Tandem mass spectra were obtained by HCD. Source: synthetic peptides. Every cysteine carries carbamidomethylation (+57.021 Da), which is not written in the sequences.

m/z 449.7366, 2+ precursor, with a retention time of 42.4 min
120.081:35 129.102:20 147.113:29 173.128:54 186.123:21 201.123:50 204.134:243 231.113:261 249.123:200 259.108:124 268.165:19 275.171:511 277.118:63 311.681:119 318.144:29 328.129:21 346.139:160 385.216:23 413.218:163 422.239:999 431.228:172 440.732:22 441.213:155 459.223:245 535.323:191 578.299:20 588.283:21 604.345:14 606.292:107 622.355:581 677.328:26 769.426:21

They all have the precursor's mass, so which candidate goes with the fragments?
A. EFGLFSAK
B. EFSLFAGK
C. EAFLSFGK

Result: B, EFSLFAGK. Matched b and y ion counts: 6 for A, 11 for B and 4 for C.

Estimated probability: 0.99
Annotation: immonium F (120.081), y1-H2O (129.102), y1 (147.113), internal SL-CO (173.128), y2-H2O (186.123), internal SL (201.123), y2 (204.134), a2 (249.123), b2-H2O (259.108), y5++ (268.165), y3 (275.171), b2 (277.118), y6++ (311.681), b3-H2O (346.139), y7++ (385.216), y4 (422.239), precursor-H2O++ (440.732), b4-H2O (459.223), y5 (535.323), y6-H2O (604.345), b5-H2O (606.292), y6 (622.355), b6-H2O (677.328), y7 (769.426)